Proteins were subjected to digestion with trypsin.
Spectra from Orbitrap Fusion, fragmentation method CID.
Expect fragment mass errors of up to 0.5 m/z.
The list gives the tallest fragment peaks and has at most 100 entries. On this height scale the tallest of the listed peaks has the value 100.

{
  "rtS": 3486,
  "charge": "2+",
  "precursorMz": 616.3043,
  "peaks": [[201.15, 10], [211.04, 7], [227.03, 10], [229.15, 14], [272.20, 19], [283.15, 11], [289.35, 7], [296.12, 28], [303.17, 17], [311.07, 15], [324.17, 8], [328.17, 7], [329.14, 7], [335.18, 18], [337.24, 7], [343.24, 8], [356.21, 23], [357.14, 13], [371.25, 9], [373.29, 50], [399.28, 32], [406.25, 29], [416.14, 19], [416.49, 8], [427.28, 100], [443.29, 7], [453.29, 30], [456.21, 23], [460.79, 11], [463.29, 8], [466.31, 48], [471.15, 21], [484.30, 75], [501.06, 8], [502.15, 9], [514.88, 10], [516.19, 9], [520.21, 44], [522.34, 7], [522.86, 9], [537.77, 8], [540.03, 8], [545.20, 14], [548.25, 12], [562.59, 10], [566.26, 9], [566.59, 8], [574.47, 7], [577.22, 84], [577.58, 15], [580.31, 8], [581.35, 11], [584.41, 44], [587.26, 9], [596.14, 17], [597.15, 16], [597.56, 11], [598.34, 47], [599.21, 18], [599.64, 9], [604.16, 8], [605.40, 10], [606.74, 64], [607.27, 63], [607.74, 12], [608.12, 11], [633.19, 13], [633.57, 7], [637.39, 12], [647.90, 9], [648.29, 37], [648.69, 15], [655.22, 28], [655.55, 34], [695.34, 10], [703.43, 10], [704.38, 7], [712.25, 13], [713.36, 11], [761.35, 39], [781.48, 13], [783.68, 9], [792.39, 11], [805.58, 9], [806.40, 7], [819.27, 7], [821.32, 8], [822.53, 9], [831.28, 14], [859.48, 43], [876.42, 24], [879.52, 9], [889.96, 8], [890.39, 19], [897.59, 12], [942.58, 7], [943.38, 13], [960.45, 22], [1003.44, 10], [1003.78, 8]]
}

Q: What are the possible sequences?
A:
  EVLELAGNAC(cam)R | 0.99

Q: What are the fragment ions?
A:
ion	m/z
y2+	335.18
y3+	406.25
y4+	520.21
y5+	577.22
y5++	289.35
y6+	648.29
y7+	761.35
y8+	890.39
y9+	1003.44
b2+	229.15
b4+	471.15
b5+	584.41
b6+	655.55
b7+	712.25
b9+	897.59
b2-H2O+	211.04
b3-H2O+	324.17
b4-H2O+	453.29
b5-H2O+	566.26
b6-H2O+	637.39
b9-H2O+	879.52
a2+	201.15
a4+	443.29
y4-H2O+ or y9++	502.15
parent-H2O++	607.27

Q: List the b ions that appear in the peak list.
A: b2, b4, b5, b6, b7 and b9.

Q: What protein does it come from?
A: Histone H2A (AB1Y20_020828, A0AB34JUP3), residues 60 to 70.

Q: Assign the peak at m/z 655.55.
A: Identity of m/z 655.55: b6+ - the first 6 residues (EVLELA), charge 1+.

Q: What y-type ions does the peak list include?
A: y2, y3, y4, y5, y6, y7, y8 and y9.